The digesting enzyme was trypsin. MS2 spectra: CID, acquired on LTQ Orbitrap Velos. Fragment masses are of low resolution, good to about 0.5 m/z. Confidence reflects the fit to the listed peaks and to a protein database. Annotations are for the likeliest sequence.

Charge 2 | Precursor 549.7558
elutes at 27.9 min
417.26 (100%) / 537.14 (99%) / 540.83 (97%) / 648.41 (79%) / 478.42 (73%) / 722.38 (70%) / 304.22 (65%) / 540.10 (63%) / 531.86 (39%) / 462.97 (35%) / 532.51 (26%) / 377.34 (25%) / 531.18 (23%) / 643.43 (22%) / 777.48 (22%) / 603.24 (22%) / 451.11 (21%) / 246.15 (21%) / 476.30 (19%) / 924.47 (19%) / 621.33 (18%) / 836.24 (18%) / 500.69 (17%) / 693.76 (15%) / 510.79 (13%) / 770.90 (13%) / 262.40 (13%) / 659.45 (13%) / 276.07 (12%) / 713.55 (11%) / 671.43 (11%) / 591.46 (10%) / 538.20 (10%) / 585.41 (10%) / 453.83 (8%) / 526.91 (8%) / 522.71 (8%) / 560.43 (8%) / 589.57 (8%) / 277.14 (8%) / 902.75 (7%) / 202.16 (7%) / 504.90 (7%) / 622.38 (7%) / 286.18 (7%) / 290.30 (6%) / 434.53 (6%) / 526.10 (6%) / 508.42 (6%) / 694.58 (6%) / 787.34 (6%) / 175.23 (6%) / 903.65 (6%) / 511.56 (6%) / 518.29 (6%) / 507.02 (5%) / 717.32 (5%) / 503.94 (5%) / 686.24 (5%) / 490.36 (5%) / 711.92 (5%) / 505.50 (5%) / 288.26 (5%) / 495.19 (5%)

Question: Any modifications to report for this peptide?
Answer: No, nothing to report.

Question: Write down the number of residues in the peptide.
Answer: Peptide length = 10 residues.

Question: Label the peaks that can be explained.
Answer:
m/z 290.30: y2 +DR
m/z 377.34: y3 +S
m/z 478.42: y4 +T
m/z 591.46: y5 +L
m/z 648.41: y6 +G
m/z 777.48: y7 +E
m/z 462.97: y8 2+ +F
m/z 451.11: b4
m/z 621.33: b6 +GL
m/z 722.38: b7 +T
m/z 304.22: b3-H2O
m/z 490.36: b5-H2O
m/z 603.24: b6-H2O
m/z 924.47: y8 or b9
m/z 540.83: prec-H2O 2+
m/z 622.38: b6 13C

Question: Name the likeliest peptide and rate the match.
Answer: SSFEGLTSDR
Est. probability: 0.99

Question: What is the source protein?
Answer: Ecp2 effector protein-like domain-containing protein (HYQ45_009639, A0A8I3APL1), residues 125 to 134 (other genes whose proteins hold it: 1).

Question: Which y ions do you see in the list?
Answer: y2, y3, y4, y5, y6, y7 and y8.